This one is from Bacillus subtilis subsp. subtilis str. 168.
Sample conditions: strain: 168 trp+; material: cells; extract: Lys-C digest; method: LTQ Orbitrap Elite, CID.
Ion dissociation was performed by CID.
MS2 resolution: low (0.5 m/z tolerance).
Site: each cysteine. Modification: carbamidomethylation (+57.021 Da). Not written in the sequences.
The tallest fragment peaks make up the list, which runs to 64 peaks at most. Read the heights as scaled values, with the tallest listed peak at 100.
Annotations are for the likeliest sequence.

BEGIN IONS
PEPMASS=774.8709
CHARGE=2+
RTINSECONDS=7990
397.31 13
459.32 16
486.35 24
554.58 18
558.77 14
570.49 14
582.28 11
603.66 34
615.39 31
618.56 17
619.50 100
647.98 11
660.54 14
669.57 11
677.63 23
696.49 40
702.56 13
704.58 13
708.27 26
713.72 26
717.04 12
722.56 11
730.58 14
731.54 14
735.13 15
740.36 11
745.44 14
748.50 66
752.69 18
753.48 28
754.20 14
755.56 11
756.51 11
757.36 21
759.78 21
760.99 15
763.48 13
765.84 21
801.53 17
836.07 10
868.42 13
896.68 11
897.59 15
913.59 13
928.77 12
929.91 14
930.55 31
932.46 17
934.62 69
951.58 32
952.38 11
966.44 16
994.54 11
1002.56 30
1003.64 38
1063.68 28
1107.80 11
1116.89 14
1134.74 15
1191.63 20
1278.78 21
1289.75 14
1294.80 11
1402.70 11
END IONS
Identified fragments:
mz,ion
619.50,y5+
934.62,y7+
748.50,y6+
696.49,y12++
615.39,b6+
930.55,b8+
1063.68,y8+
486.35,b5+
1278.78,y11+
1191.63,y10+
801.53,b7+
1134.74,y9+
1289.75,b11+
913.59,b8-NH3+
397.31,b4-H2O+
1402.70,b12+
Best candidate: [+43.0058]-NISGAEWEPDFLK
Confidence: high
Monoisotopic mass: 1547.7256 Da; Mass error: +1.0 ppm; Matched intensity: 39%; Bonds covered: 10 of 12; Source protein: Probable 6-phospho-beta-glucosidase (licH, P46320); Residues: 235-247; Species: Bacillus subtilis